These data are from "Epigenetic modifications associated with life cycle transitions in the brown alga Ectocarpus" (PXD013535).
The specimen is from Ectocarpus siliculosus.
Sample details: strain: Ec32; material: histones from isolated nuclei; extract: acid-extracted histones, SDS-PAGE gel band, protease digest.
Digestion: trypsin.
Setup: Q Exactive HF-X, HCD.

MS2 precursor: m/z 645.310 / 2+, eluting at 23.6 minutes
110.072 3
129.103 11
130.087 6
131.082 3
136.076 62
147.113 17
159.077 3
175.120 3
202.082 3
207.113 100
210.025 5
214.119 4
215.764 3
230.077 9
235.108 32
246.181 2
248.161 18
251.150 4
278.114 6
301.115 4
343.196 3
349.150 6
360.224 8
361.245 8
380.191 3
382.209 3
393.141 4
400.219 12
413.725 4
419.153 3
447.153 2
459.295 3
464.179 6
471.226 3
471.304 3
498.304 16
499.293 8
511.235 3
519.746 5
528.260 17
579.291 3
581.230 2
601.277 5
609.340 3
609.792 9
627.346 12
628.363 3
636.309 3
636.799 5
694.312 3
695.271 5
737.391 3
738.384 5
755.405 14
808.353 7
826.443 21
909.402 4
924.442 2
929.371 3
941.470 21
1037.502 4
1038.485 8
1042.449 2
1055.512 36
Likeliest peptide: AYNDAQEHLTK (confidence 0.99)
PTMs: none
Theoretical neutral mass: 1288.6048 Da
Intensity explained: 83%
Bonds covered: 10 of 10
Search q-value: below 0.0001
Organism: Ectocarpus siliculosus
Precursor neutral mass: 1288.605 Da
Annotated peaks:
imm H: 110.072
y1-H2O: 129.103
y1-NH3: 130.087
imm Y: 136.076
y1: 147.113
internal ND-CO: 202.082
a2: 207.113
internal ND: 230.077
b2: 235.108
y2: 248.161
internal HL: 251.150
internal YN: 278.114
internal NDA: 301.115
b3: 349.150
y3: 361.245
internal EHL: 380.191
internal YND: 393.141
y7²⁺: 413.725
b4-NH3: 447.153
b4: 464.179
y4: 498.304
y9-NH3²⁺: 519.746
y9²⁺: 528.260
y10-NH3²⁺: 601.277
y5-H2O: 609.340
y10²⁺: 609.792
y5: 627.346
prec-H2O²⁺: 636.309
prec-NH3²⁺: 636.799
y6-H2O: 737.391
y6-NH3: 738.384
y6: 755.405
y7: 826.443
y8-NH3: 924.442
b8: 929.371
y8: 941.470
y9-H2O: 1037.502
y9-NH3: 1038.485
y9: 1055.512